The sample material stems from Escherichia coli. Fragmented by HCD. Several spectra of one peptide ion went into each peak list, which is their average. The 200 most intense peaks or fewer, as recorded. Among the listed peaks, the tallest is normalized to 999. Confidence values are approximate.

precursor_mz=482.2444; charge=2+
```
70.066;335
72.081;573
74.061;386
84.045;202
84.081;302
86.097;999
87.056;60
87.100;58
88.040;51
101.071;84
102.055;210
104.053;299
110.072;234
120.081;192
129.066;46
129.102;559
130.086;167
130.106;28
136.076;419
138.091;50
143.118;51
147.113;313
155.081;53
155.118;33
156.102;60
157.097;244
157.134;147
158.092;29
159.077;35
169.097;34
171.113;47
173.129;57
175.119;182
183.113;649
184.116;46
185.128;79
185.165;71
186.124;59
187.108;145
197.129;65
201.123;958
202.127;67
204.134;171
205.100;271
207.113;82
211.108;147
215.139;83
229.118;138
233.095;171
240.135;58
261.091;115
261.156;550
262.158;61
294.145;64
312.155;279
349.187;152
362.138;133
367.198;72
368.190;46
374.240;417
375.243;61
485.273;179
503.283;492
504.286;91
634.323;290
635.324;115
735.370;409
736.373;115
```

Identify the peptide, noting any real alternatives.
EVTMELGGK (near certain)

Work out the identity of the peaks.
86.097: immonium L/I
201.123: a2
72.081: immonium V
129.102: y1-H2O
261.156: y3
503.283: y5
374.240: y4
735.370: y7
74.061: immonium T
147.113: y1
84.081: immonium K-NH3
104.053: immonium M
634.323: y6
312.155: b3-H2O
205.100: int(TM-CO)
102.055: a1
84.045: immonium E-H2O
485.273: y5-H2O
233.095: int(TM)
204.134: y2
130.086: y1-NH3
211.108: b2-H2O
187.108: y2-NH3
229.118: b2
362.138: int(TME)
635.324: y6 iso1
261.091: int(ME)
736.373: y7 iso1
504.286: y5 iso1
202.127: a2 iso1
262.158: y3 iso1
375.243: y4 iso1
186.124: y2-H2O
87.100: immonium L/I iso1
143.118: int(LG-CO)
171.113: int(LG)
368.190: y7++
130.106: y1-H2O iso1